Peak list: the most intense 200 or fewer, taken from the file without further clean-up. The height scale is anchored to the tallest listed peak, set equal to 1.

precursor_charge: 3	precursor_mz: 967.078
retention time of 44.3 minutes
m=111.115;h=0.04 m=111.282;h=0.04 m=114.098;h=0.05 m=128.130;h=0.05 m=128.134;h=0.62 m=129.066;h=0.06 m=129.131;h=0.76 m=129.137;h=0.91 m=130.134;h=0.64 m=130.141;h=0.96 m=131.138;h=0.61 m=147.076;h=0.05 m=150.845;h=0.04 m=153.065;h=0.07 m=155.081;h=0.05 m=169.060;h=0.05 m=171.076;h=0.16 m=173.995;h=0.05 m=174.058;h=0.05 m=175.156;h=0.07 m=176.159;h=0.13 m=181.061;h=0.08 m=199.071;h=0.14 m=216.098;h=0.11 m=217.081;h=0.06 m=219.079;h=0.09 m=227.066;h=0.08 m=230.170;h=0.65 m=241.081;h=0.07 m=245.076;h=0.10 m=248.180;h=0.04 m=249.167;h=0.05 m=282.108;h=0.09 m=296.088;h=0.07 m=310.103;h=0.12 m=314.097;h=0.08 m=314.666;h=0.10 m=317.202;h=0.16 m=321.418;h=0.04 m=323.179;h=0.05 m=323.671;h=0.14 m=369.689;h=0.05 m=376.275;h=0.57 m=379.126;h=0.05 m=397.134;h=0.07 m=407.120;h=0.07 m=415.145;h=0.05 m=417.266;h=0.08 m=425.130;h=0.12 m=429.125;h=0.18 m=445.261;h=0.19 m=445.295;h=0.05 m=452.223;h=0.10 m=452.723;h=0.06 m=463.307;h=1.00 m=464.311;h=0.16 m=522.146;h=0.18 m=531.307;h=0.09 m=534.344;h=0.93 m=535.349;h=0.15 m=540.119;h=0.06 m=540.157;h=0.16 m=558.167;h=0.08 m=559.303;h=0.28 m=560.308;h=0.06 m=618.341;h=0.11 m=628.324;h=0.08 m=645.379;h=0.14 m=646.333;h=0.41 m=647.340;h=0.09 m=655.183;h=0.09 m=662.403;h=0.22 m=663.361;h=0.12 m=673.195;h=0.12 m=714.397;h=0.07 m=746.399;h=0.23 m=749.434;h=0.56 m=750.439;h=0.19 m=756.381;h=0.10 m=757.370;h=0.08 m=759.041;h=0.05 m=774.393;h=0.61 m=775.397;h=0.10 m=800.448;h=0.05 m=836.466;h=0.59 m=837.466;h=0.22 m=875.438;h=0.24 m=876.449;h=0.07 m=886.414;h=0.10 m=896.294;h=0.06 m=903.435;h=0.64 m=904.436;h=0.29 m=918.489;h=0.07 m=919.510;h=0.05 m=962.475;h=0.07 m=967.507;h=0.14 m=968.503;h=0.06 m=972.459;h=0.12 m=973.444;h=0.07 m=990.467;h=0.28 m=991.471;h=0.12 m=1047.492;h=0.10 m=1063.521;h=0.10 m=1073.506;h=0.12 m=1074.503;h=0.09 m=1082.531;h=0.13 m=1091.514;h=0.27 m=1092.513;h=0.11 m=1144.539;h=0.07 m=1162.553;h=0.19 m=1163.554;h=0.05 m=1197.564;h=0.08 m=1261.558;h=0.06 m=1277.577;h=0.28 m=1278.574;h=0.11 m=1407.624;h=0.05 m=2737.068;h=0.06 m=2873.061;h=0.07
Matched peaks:
* 376.28 = y1
* 463.31 = y2
* 534.34 = y3
* 662.40 = y4
* 749.43 = y5
* 836.47 = y6
* 1082.53 = y8
* 1197.56 = y9
* 317.20 = b1
* 445.26 = b2
* 559.30 = b3
* 646.33 = b4
* 774.39 = b5
* 903.44 = b6
* 990.47 = b7
* 1091.51 = b8
* 1162.55 = b9
* 1277.58 = b10
* 445.30 = y2-H2O
* 645.38 = y4-NH3
* 628.32 = b4-H2O
* 756.38 = b5-H2O
* 757.37 = b5-NH3
* 886.41 = b6-NH3
* 972.46 = b7-H2O
* 973.44 = b7-NH3
* 1073.51 = b8-H2O
* 1144.54 = b9-H2O
* 417.27 = a2
* 531.31 = a3
* 618.34 = a4
* 746.40 = a5
* 875.44 = a6
* 962.48 = a7
* 1063.52 = a8
* 199.07 = ES-H2O internal
* 216.10 = SQ internal
* 217.08 = ES internal
* 219.08 = MS internal
* 227.07 = DE-H2O internal
* 245.08 = DE internal
* 230.17 = cleaved tag
* 128.13 = reporter ion
* 128.13 = reporter ion
* 129.13 = reporter ion
* 129.14 = reporter ion
* 130.13 = reporter ion
* 130.14 = reporter ion
* 131.14 = reporter ion
* 464.31 = y2 M+1
* 535.35 = y3 M+1
* 560.31 = b3 M+1
* 647.34 = b4 M+1
* 750.44 = y5 M+1
* 775.40 = b5 M+1
* 837.47 = y6 M+1
* 876.45 = a6 M+1
* 904.44 = b6 M+1
* 991.47 = b7 M+1
* 1074.50 = b8-H2O M+1
* 1092.51 = b8 M+1
* 1163.55 = b9 M+1
* 1278.57 = b10 M+1
Leading candidate: [TMT6plex]-SQNSQESTADES[Phospho]EDDMSSQASK[TMT6plex]
Chance of being right: 99%
Theoretical neutral mass: 2898.2116 Da; Explained intensity: 80%; Protein: Fanconi anemia group D2 protein (FANCD2, Q9BXW9); Taxon: Homo sapiens; Residues whose order the peaks leave open: E11-E13, D15-M16

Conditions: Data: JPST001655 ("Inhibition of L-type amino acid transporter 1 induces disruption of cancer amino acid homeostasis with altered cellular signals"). The specimen is from Homo sapiens. The sample: material: biliary tract cancer cells; strain: KKU-100; time: 30 min; extract: Fe(III)-IMAC phosphopeptide enrichment. The proteins had been digested by trypsin. Which instrument? Q Exactive.